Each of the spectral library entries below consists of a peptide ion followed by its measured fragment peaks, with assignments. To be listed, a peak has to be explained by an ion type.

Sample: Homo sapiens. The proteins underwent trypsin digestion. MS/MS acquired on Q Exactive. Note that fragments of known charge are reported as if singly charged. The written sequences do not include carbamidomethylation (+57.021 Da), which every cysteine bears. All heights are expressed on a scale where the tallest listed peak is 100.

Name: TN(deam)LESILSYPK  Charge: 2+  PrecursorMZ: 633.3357
102.055, 20% "imm(E)"
129.102, 33% "y1-H2O"
130.086, 13% "y1-NH3"
136.076, 37% "imm(Y)"
147.113, 32% "y1"
173.128, 6% "SI-CO internal"
183.113, 5% "SI-H2O internal"
199.071, 13% "b2-H2O"
201.123, 66% "SI internal"
215.139, 30% "LE-CO internal"
217.081, 81% "b2"
226.154, 16% "y2-H2O"
229.118, 15% "N(deam)L internal"
243.133, 43% "LE internal"
244.165, 100% "y2"
302.171, 35% "a3"
312.155, 17% "b3-H2O"
314.207, 3% "SIL internal"
330.166, 19% "b3"
358.159, 5% "N(deam)LE internal"
407.227, 24% "y3"
494.262, 26% "y4"
607.344, 21% "y5"
720.424, 6% "y6"
807.460, 44% "y7"
918.487, 4% "y8-H2O"
936.501, 50% "y8"
Reliability: secure, 99%